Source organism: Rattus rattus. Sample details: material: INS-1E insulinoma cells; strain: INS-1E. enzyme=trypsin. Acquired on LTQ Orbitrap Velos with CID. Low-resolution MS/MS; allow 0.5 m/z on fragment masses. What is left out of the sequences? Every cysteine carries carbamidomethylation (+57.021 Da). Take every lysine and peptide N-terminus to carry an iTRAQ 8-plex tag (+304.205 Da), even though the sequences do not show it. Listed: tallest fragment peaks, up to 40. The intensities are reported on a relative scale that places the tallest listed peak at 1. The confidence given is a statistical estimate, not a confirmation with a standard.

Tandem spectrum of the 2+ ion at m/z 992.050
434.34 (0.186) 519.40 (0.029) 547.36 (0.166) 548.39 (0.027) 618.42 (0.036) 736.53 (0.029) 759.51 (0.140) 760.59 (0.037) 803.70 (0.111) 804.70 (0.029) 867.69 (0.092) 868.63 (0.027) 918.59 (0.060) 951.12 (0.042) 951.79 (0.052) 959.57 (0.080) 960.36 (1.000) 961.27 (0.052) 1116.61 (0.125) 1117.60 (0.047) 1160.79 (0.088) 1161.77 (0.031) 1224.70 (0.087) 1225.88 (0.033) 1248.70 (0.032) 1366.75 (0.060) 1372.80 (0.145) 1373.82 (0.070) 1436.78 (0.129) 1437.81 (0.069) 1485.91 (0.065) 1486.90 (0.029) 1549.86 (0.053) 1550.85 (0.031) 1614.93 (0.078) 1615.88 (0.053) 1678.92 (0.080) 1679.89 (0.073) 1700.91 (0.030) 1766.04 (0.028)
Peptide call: ELPDLEDLM[Oxidation]KR
Assignment confidence: very likely, 90%
Chemical formula: C72[13C]14H147N21[15N]2O27S
Calculated mass: 1982.0968 Da
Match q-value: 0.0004
Observed mass: 1982.085 Da
Matched peaks: 434.34 (b1); 519.40 (a2); 547.36 (b2); 548.39 (b2 M+1); 736.53 (y3-H2O); 759.51 (b4); 760.59 (b4 M+1); 867.69 (y4); 868.63 (y4 M+1); 1116.61 (b7); 1117.60 (b7 M+1); 1224.70 (y7); 1225.88 (y7 M+1); 1436.78 (y9); 1437.81 (y9 M+1); 1549.86 (y10); 1550.85 (y10 M+1)